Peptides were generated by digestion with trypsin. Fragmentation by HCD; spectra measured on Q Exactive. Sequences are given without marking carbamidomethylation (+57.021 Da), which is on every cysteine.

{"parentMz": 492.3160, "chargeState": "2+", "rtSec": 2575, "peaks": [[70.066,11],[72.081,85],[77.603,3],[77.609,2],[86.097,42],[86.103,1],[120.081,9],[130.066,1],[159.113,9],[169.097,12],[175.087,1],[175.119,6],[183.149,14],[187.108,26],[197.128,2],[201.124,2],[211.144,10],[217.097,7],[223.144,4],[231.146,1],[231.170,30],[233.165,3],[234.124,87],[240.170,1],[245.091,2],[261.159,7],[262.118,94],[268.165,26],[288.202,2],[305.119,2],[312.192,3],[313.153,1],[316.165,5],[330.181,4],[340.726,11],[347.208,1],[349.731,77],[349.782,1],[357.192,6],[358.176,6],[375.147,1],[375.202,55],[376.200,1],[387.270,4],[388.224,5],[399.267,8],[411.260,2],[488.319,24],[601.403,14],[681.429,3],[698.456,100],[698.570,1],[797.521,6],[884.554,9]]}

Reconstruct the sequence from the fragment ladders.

The precursor at m/z 492.3160, charge 2+, has a neutral mass of 982.617 Da.

From a start of water plus a proton (19.018), the y ions read from the C-terminal end:
y1 175.119: +156.101 = R
y2 288.202: +113.083 = L/I
y3 387.270: +99.068 = V
y4 488.319: +101.049 = T
y5 601.403: +113.084 = L/I
y6 698.456: +97.053 = P
y7 797.521: +99.065 = V
y8 884.554: +87.033 = S
From the last y ion to the whole peptide (MH+): 99.07 = V

Answer: the peptide is VSVPLTVIR, with calculated mass 982.618 Da. These steps cannot tell L from I.

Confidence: very strong, 99%
Labelled peaks: 70.07 (Imm-P), 72.08 (Imm-V), 86.10 (Imm-L/I), 159.11 (a2), 169.10 (b2-H2O), 175.12 (y1), 183.15 (int PL-CO), 187.11 (b2), 197.13 (int VP), 201.12 (int TV), 211.14 (int PL), 268.17 (b3-H2O), 288.20 (y2), 312.19 (int PLT), 340.73 (y6-H2O 2+), 349.73 (y6 2+), 387.27 (y3), 399.27 (y7 2+), 411.26 (int VPLT), 488.32 (y4), 601.40 (y5), 681.43 (y6-NH3), 698.46 (y6), 797.52 (y7), 884.55 (y8)